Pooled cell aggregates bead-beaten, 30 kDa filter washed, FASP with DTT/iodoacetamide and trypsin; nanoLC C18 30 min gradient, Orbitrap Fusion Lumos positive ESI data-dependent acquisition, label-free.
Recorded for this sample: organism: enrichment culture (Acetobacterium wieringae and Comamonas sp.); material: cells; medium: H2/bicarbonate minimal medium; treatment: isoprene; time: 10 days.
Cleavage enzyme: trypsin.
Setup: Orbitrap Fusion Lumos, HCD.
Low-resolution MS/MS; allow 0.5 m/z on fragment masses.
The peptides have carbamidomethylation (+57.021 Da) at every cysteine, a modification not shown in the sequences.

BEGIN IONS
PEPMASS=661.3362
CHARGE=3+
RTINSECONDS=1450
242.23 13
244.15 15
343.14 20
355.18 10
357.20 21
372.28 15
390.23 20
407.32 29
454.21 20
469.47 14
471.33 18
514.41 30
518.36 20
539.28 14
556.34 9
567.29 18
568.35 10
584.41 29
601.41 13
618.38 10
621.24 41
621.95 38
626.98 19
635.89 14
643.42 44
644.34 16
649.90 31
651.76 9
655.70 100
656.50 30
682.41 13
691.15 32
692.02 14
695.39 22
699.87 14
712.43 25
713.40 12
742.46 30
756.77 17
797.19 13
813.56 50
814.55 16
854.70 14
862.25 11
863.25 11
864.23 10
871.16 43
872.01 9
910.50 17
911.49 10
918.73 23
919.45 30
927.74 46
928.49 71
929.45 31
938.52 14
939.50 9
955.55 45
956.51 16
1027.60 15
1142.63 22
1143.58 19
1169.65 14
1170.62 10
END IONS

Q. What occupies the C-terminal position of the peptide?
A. Lysine, written K.

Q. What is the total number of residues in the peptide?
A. Length: 17 residues.

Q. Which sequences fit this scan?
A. {"KLDNLQQDVDASHKNEK": "99%"}

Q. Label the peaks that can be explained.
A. 390.23 y3, 518.36 y4, 742.46 y6, 407.32 y7²⁺, 928.49 y8, 1027.60 y9, 514.41 y9²⁺, 1142.63 y10, 635.89 y11²⁺, 699.87 y12²⁺, 756.77 y13²⁺, 871.16 y15²⁺, 927.74 y16²⁺, 242.23 b2, 357.20 b3, 471.33 b4, 584.41 b5, 712.43 b6, 955.55 b8, 1169.65 b10, 621.24 b11²⁺, 797.19 b14²⁺, 695.39 b6-NH3, 469.47 b8-H2O²⁺, 813.56 y7 or y14²⁺, 918.73 b16²⁺ or y16-H2O²⁺, 655.70 p-H2O³⁺, 713.40 b6+i, 929.45 y8+i, 956.51 b8+i, 1143.58 y10+i, 1170.62 b10+i